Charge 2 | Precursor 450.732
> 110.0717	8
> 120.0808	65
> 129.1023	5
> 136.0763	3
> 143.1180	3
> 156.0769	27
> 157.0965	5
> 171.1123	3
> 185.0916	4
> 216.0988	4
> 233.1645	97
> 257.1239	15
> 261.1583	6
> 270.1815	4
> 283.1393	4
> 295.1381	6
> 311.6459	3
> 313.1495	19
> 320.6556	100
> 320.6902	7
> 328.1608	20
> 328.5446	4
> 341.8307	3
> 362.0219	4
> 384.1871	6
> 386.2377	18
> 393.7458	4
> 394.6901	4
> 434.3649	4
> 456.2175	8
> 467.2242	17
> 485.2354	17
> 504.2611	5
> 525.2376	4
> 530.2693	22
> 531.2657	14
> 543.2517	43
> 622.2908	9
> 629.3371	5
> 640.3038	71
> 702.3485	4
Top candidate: LFPSQATH (high)
Molecular formula: C41H61N11O12
Bonds covered: 6 of 7
Source protein: Nuclear receptor subfamily 4immunitygroup A member 1 (NR4A1, P22736)
Residues: 209-216
Organism: Homo sapiens
Measured neutral mass: 899.449 Da
Order not shown by the fragments: L1-F2
Labelled peaks: 110.0717 = imm. H, 120.0808 = imm. F, 156.0769 = y1, 157.0965 = internal-PS-CO, 185.0916 = internal-PS, 216.0988 = internal-SQ, 233.1645 = a2, 257.1239 = y2, 261.1583 = b2, 295.1381 = internal-PSQ-H2O, 313.1495 = internal-PSQ, 320.6556 = y6^2, 328.1608 = y3, 384.1871 = internal-PSQA, 456.2175 = y4, 485.2354 = internal-PSQAT, 525.2376 = y5-H2O, 543.2517 = y5, 622.2908 = y6-H2O, 640.3038 = y6

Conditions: Species of origin: Homo sapiens. Which fragmentation method? HCD.